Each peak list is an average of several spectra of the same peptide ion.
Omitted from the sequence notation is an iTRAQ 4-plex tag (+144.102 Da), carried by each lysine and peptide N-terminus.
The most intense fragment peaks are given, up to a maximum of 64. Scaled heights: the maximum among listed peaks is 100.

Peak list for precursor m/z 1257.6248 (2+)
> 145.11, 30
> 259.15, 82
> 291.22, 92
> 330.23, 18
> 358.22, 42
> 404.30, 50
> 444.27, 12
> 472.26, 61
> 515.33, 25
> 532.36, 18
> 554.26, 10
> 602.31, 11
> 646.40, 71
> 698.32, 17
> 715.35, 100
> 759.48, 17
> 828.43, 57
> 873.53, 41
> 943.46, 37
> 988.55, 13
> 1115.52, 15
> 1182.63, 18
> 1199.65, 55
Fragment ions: [(291.22, "y1+"), (404.30, "y2+"), (532.36, "y3+"), (646.40, "y4+"), (759.48, "y5+"), (873.53, "y6+"), (988.55, "y7+"), (1199.65, "y9+"), (259.15, "b1+"), (358.22, "b2+"), (472.26, "b3+"), (715.35, "b5+"), (828.43, "b6+"), (515.33, "y3-NH3+"), (1182.63, "y9-NH3+"), (698.32, "b5-NH3+"), (330.23, "a2+"), (444.27, "a3+"), (554.26, "internal PNDNI"), (145.11, "intact tag")]
Top candidate: NVNENLNGDSNPNDNINQLK [0.99]
Modified residues: only the fixed ones; Theoretical neutral mass: 2513.2350 Da; Explained intensity: 93%; Bonds covered: 13 of 19

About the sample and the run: The biological material was derived from Plasmodium falciparum. Method used for fragmentation: HCD.